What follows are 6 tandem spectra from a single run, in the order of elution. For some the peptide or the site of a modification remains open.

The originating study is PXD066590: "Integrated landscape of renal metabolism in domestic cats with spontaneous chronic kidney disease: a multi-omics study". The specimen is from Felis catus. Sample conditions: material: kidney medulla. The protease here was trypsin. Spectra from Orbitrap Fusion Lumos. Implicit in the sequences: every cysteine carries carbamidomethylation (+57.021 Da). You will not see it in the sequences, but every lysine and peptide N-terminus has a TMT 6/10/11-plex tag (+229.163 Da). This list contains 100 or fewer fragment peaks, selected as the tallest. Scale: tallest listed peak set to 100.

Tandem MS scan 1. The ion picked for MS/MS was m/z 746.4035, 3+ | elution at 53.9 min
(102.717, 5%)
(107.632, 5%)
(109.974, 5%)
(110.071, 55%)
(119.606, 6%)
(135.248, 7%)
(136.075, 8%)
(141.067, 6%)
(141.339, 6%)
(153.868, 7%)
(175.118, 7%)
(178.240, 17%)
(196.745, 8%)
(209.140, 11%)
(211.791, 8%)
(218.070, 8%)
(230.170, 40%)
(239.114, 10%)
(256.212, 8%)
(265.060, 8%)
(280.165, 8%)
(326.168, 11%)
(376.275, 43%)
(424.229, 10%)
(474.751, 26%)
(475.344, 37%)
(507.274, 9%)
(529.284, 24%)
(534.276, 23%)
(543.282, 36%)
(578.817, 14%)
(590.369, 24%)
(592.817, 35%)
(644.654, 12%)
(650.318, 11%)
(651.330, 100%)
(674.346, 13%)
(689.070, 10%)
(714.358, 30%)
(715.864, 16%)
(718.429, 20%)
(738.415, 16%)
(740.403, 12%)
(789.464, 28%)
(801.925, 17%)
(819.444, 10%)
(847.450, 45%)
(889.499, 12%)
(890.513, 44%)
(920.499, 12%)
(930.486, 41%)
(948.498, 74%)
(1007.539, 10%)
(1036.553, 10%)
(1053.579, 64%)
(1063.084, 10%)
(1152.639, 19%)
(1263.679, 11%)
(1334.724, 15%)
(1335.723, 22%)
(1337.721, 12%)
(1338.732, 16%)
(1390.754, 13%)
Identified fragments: 376.28 (y1 +K), 475.34 (y2 +V), 590.37 (y3 +D), 718.43 (y4 +Q), 789.46 (y5 +A), 890.51 (y6 +T), 1053.58 (y7 +Y), 1152.64 (y8 +V), 1390.75 (y10 +TH), 651.33 (b4), 847.45 (b6 +PV), 948.50 (b7 +T), 543.28 (b8++ +H), 592.82 (b9++ +V), 674.35 (b10++ +Y), 1036.55 (y7-NH3), 930.49 (b7-H2O), 534.28 (b8-H2O++), 715.86 (b11-H2O++), 920.50 (a7), 740.40 (parent-H2O+++), 239.11 (int TH), 110.07 (immonium H), 136.08 (immonium Y), 230.17 (tag ion)
What it could be:
1. GSYNPVTHVYTAQDVK, firm
Modifications: only the fixed ones
Matched intensity: 65%

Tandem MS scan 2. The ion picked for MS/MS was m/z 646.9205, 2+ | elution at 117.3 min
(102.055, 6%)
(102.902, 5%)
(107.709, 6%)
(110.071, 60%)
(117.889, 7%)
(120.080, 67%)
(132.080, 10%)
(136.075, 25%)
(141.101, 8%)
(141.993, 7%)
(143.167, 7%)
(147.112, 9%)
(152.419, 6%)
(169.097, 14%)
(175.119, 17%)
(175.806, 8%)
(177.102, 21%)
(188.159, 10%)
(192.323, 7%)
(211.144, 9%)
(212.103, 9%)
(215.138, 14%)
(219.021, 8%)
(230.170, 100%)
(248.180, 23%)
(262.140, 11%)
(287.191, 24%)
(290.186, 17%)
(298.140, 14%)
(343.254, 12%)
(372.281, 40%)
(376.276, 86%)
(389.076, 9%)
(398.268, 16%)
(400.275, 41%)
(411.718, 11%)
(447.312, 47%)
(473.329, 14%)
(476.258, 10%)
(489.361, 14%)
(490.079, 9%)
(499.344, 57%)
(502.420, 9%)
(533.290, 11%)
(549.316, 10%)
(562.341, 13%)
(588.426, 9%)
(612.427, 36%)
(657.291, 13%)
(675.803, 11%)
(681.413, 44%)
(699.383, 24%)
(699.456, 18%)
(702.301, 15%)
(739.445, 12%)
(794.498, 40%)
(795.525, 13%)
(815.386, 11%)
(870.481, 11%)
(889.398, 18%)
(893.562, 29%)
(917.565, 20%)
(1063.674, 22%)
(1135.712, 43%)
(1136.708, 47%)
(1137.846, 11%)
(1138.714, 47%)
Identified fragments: 376.28 (y1 +K), 447.31 (y2 +A), 681.41 (y4 +SF), 794.50 (y5 +I), 893.56 (y6 +V), 287.19 (b1 +G), 400.28 (b2 +I), 499.34 (b3 +V), 612.43 (b4 +I), 699.46 (b5 +S), 917.57 (b7 +FA), 372.28 (a2), 120.08 (immonium F), 230.17 (tag ion)
What it could be:
1. GIVISFAK, firm
Modifications: only the fixed ones
Matched intensity: 45%

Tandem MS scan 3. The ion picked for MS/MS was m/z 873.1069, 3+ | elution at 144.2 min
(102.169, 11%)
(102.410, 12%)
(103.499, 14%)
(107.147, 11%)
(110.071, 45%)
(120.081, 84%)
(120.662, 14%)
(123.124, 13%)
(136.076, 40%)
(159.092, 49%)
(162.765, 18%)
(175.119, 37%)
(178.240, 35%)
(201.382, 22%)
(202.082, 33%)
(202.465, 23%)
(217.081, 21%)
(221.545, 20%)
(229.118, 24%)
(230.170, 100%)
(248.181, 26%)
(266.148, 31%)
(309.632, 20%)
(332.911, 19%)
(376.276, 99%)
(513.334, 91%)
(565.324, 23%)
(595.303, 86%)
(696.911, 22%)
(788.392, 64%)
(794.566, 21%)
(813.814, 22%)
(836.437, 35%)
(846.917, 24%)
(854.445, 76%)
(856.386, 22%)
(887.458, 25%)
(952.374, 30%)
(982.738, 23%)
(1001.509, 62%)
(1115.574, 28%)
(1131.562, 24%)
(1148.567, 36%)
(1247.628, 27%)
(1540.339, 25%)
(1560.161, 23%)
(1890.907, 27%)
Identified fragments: 376.28 (y1 +K), 513.33 (y2 +H), 788.39 (y4 +CD), 887.46 (y5 +V), 1115.57 (y7 +DL), 565.32 (b3 +STF), 854.45 (b6 +TST), 1001.51 (b7 +F), 836.44 (b6-H2O), 217.08 (int SE), 229.12 (int DL), 110.07 (immonium H), 120.08 (immonium F), 159.09 (immonium W), 230.17 (tag ion)
What it could be:
1. STFTSTFVSEWDLVCDHK, good
Modifications: only the fixed ones
Matched intensity: 50%

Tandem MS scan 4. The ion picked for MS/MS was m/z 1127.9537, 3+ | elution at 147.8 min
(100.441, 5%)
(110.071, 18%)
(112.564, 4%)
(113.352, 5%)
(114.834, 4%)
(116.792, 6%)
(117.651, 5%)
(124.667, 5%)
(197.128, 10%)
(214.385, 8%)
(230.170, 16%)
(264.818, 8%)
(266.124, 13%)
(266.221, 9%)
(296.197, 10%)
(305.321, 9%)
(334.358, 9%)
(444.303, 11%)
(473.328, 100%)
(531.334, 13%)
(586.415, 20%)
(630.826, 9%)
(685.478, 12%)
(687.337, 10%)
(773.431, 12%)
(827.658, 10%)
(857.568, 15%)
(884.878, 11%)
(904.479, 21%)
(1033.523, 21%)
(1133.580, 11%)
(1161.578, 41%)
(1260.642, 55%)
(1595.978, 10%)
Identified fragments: 473.33 (y2 +PK), 586.42 (y3 +L), 685.48 (y4 +V), 857.57 (y6 +AT), 444.30 (b2 +TL), 531.33 (b3 +S), 773.43 (b5 +QN), 904.48 (b6 +M), 1033.52 (b7 +E), 1161.58 (b8 +Q), 1260.64 (b9 +V), 1133.58 (a8), 197.13 (int VP), 266.12 (int HQ), 296.20 (int VPV), 687.34 (int PVVFED), 110.07 (immonium H), 230.17 (tag ion)
What it could be:
1. TLSQNMEQVPVVFEDVTLHQATVLPK, good
Modifications: only the fixed ones
Matched intensity: 78%

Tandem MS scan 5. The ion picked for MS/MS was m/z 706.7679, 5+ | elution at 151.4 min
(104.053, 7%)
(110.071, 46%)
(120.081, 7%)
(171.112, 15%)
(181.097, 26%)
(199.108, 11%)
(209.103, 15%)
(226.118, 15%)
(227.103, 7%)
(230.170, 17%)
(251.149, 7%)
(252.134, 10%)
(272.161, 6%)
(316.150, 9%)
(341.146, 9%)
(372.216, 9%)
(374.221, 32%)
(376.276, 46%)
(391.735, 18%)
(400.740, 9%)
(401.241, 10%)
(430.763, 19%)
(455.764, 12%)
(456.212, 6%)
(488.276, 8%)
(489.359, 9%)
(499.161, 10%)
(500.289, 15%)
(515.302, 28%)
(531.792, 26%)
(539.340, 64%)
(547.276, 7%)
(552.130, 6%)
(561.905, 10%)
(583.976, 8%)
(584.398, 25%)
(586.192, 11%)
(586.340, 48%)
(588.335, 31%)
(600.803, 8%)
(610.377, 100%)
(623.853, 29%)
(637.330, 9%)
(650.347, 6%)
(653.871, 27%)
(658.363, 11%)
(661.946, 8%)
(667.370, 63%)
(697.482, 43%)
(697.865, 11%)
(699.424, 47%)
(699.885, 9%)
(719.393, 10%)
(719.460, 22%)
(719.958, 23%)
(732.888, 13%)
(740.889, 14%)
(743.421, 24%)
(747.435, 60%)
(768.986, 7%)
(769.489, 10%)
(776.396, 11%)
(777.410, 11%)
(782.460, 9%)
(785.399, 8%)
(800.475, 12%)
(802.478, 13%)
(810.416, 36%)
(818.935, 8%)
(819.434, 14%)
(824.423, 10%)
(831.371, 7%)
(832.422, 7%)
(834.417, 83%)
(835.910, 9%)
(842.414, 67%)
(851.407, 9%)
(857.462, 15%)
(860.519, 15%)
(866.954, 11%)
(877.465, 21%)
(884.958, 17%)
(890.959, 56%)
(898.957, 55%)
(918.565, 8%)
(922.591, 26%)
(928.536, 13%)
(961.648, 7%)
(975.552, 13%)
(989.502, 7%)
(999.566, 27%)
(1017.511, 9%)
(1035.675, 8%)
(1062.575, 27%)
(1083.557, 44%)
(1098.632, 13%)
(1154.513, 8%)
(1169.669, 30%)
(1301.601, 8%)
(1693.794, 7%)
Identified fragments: 376.28 (y1 +K), 539.34 (y2 +Y), 610.38 (y3 +A), 747.44 (y4 +H), 374.22 (y4++), 860.52 (y5 +L), 430.76 (y5++), 975.55 (y6 +D), 488.28 (y6++), 1062.58 (y7 +S), 531.79 (y7++), 588.34 (y8++ +L), 623.85 (y9++ +A), 667.37 (y10++ +S), 740.89 (y11++ +M[Oxidation]), 583.98 (y14+++ +PTA), 515.30 (b3 +VAD), 586.34 (b4 +A), 699.42 (b5 +L), 800.48 (b6 +T), 928.54 (b7 +Q), 999.57 (b8 +A), 1098.63 (b9 +V), 1169.67 (b10 +A), 653.87 (b11++ +H), 719.39 (b12++ +M), 834.42 (b14++ +DD), 890.96 (b15++ +L), 658.36 (y10-H2O++), 782.46 (b6-H2O), 171.11 (int AV), 181.10 (int PT-H2O), 199.11 (int PT), 209.10 (int AH), 251.15 (int LH), 272.16 (int SAL), 316.15 (int LSD), 499.16 (int HMDD), 104.05 (immonium M), 110.07 (immonium H), 230.17 (tag ion)
What it could be:
1. VADALTQAVAHMDDLPTAM[Oxidation]SALSDLHAYK, fair
2. VADALTQAVAHM[Oxidation]DDLPTAMSALSDLHAYK, speculative
The doubt is over which residue is modified.

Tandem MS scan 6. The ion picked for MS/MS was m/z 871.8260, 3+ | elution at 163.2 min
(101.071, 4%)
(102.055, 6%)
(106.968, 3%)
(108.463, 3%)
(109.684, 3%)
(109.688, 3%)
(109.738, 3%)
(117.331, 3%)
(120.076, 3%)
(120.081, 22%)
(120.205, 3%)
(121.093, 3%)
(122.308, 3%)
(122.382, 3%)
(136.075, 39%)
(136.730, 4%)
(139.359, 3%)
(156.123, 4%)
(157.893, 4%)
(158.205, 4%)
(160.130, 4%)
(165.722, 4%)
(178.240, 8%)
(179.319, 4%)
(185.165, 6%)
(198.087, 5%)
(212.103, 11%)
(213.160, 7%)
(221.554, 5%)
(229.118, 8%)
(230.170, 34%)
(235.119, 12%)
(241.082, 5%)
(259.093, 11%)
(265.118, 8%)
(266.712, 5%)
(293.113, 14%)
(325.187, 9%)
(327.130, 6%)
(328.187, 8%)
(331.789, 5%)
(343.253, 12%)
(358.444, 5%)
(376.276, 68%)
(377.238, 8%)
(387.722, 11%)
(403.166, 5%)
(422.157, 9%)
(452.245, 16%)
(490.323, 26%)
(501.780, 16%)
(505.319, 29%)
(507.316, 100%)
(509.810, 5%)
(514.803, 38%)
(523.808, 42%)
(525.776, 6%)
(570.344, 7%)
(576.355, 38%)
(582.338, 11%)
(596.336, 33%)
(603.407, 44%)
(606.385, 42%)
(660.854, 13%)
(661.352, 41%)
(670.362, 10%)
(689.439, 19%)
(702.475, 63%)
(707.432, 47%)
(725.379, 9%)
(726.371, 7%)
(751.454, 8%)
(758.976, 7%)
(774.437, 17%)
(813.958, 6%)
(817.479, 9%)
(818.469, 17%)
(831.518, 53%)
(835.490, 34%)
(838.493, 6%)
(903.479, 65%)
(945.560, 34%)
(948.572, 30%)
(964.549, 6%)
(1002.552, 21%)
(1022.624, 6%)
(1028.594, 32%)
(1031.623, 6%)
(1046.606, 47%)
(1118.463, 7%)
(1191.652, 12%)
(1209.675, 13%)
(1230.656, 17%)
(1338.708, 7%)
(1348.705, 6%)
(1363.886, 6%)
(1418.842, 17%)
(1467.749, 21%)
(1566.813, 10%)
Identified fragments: 376.28 (y1 +K), 507.32 (y2 +M), 606.39 (y3 +V), 707.43 (y4 +T), 835.49 (y5 +Q), 948.57 (y6 +L), 377.24 (b1 +F), 490.32 (b2 +I), 603.41 (b3 +L), 702.48 (b4 +V), 831.52 (b5 +E), 945.56 (b6 +N), 1046.61 (b7 +T), 1209.68 (b8 +Y), 1338.71 (b9 +E), 1467.75 (b10 +E), 1566.81 (b11 +V), 817.48 (y5-H2O), 818.47 (y5-NH3), 1028.59 (b7-H2O), 1191.65 (b8-H2O), 185.17 (int LV-CO), 213.16 (int LV), 229.12 (int VE), 241.08 (int EE-H2O), 259.09 (int EE), 265.12 (int TY), 293.11 (int YE), 328.19 (int EVV), 422.16 (int YEE), 101.07 (immonium Q), 102.06 (immonium E), 120.08 (immonium F), 136.08 (immonium Y), 230.17 (tag ion)
What it could be:
1. FILVENTYEEVVLQTVMK, firm
Modifications: only the fixed ones
Matched intensity: 56%
Probably mixed in: IASCLEVLDVFLNQPHPVLSSFVLAEK, charge 4, m/z 871.74; its peaks: 505.32 (y2), 576.36 (y3), 661.35 (b4), 689.44 (y4), 774.44 (b5), 903.48 (b6), 1002.55 (b7), 1230.66 (b9), 1418.84 (y11)